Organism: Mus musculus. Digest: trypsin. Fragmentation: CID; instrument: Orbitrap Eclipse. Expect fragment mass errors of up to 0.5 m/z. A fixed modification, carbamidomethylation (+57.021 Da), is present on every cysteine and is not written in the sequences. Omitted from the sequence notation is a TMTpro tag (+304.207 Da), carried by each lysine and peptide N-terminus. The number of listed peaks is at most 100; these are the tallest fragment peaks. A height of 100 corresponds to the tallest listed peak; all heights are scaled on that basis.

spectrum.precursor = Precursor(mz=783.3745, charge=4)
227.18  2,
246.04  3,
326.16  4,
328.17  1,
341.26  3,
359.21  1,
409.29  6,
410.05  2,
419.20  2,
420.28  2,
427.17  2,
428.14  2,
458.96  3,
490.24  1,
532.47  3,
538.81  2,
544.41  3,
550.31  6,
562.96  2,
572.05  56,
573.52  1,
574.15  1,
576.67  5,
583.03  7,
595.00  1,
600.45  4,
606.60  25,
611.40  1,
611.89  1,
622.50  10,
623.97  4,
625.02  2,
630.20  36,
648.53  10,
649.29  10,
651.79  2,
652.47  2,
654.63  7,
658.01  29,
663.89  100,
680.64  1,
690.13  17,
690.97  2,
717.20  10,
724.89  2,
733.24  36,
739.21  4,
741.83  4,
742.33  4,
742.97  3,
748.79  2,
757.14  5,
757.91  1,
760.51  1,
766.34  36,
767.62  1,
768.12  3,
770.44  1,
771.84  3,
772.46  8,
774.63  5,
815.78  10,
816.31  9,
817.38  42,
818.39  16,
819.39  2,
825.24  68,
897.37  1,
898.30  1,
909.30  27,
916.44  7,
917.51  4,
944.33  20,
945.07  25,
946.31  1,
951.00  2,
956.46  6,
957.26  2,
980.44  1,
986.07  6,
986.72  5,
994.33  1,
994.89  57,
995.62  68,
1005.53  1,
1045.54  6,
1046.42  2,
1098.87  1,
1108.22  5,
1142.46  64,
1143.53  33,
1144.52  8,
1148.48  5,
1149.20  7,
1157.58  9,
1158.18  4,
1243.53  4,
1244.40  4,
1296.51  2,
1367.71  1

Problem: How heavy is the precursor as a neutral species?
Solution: Mass (neutral) 3129.469 Da, computed as (m/z − 1.00728) × 4.

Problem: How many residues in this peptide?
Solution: 27 residues long.

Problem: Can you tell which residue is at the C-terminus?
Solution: That is arginine (R).

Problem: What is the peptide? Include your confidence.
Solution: DSSSRPETGPNESPAATPEVPTEEDAR
How sure: 0.99
Other contenders: n/a

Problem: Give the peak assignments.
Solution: y7^2 (409.29), b1 (420.28), b7^2 (532.47), y10^2 (572.05), b8^2 (583.03), y11^2 (622.50), y12^2 (658.01), b11^2 (717.20), y14^2 (741.83), b13-H2O^2 (815.78), y7 (817.38), y7 M+1 (818.39), b13^2 (825.24), b15^2 (909.30), b16^2 (944.33), b17^2 (994.89), b19^2 (1108.22), y10 (1142.46), y10 M+1 (1143.53), b20^2 (1157.58), y11 (1243.53), y11 M+1 (1244.40)

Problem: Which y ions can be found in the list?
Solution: y7, y10, y11, y12 and y14.

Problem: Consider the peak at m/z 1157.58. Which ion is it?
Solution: The peak at m/z 1157.58 is b20^2: the first 20 residues (DSSSRPETGPNESPAATPEV), charge 2+.